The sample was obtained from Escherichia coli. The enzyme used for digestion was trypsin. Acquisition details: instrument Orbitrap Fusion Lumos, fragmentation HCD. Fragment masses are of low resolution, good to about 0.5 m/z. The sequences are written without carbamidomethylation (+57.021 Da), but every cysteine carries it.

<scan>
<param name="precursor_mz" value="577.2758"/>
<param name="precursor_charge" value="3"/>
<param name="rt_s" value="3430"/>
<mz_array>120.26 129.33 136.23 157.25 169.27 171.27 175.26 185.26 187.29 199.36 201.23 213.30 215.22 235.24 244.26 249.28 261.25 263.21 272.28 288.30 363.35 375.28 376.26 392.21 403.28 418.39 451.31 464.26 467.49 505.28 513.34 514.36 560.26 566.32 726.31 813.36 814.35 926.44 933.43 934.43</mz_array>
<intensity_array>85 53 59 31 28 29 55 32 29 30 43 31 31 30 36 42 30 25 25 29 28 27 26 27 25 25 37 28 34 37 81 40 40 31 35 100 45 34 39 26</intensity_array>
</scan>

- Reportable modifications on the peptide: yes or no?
  Yes, specifically oxidation on M2.

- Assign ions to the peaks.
  175.26 is y1, 451.31 is y3, 566.32 is y4, 726.31 is y5, 813.36 is y6, 926.44 is y7, 513.34 is y8(2+), 261.25 is b2, 505.28 is b4, 136.23 is immonium Y, 814.35 is y6 isotope

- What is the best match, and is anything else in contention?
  {"IM(ox)DELSVISCDLYR": "very high, 99%"}